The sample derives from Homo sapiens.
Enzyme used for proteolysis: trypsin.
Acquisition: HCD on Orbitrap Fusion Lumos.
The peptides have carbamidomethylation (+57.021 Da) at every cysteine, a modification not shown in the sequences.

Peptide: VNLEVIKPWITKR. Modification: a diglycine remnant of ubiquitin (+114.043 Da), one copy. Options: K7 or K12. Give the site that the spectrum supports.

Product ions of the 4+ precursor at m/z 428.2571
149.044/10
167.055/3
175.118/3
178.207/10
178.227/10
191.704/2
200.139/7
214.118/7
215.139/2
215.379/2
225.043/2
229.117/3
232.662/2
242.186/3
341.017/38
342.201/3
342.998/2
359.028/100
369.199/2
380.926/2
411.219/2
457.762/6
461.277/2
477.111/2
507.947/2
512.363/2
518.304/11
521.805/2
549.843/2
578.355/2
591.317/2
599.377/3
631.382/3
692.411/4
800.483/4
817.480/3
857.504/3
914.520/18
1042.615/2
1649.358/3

The modification is located at K12, i.e. VNLEVIKPWITK(+114.04)R. Ion(s) y6^2 at 457.762, y3 at 518.304 and y6 at 914.520: match for K12, no match for K7.

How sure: very high
What each peak is: y6 at 914.52, y3 at 518.30, b2 at 214.12, y6^2 at 457.76, y10^2 at 692.41, int. LEV at 342.20, y4 at 631.38, y1 at 175.12, y5 at 817.48, y7^2 at 521.81, y8^2 at 578.36, y7 at 1042.62